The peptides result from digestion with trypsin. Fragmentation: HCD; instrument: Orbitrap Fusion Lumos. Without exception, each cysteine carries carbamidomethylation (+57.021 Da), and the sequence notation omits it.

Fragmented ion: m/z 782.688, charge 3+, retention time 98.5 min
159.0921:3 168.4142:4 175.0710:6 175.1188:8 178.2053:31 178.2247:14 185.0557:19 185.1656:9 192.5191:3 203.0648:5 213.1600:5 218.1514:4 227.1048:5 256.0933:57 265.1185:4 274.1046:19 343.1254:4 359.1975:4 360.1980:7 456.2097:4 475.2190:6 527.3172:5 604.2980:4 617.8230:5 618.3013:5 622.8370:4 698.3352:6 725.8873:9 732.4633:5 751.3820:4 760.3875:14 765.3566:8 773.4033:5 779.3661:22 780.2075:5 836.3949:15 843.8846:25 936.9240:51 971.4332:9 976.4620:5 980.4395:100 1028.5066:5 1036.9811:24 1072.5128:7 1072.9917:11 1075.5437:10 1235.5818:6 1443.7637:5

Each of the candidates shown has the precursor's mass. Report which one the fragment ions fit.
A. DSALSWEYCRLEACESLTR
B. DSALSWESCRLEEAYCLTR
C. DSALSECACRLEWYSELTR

DSALSWEYCRLEACESLTR, listed as A.

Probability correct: 99%
Assigned peaks: 159.0921 (Imm-W), 175.0710 (a2), 175.1188 (y1), 185.0557 (b2-H2O), 203.0648 (b2), 256.0933 (b3-H2O), 274.1046 (b3), 456.2097 (b5-H2O), 617.8230 (y10^2+), 765.3566 (y6), 779.3661 (y12^2+), 836.3949 (y7), 843.8846 (y13^2+), 936.9240 (y14^2+), 971.4332 (y15-H2O^2+), 980.4395 (y15^2+), 1036.9811 (y16^2+), 1072.5128 (y17^2+)